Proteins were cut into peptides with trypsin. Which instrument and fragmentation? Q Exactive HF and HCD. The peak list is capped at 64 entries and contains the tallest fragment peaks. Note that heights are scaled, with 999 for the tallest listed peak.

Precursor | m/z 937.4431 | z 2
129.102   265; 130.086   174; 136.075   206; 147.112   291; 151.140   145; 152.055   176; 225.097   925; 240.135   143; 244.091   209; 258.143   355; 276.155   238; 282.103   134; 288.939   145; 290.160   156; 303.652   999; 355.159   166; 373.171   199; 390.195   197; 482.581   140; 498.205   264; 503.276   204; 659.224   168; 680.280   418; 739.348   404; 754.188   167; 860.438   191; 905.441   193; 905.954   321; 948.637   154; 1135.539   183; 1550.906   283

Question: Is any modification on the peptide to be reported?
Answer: Yes. Modification(s): carbamidomethylation on C4 and oxidation on M7.

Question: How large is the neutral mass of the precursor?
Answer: 1872.872 Da, which is the difference m/z − 1.00728 multiplied by 2.

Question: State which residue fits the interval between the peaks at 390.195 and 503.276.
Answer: The peaks are 113.081 apart, matching leucine or isoleucine (L/I) with residue mass 113.084.

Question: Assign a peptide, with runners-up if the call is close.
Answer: HSLC[Carbamidomethyl]LQM[Oxidation]QVEELNEK
Est. probability: 0.99
Competing matches: n/a

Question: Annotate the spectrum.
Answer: 147.112 is y1, 276.155 is y2, 390.195 is y3, 503.276 is y4, 860.438 is y7, 1135.539 is y9, 225.097 is b2, 498.205 is b4, 739.348 is b6, 129.102 is y1-H2O, 130.086 is y1-NH3, 258.143 is y2-H2O, 373.171 is y3-NH3, 905.441 is parent-CH4SO^2, 244.091 is internal NE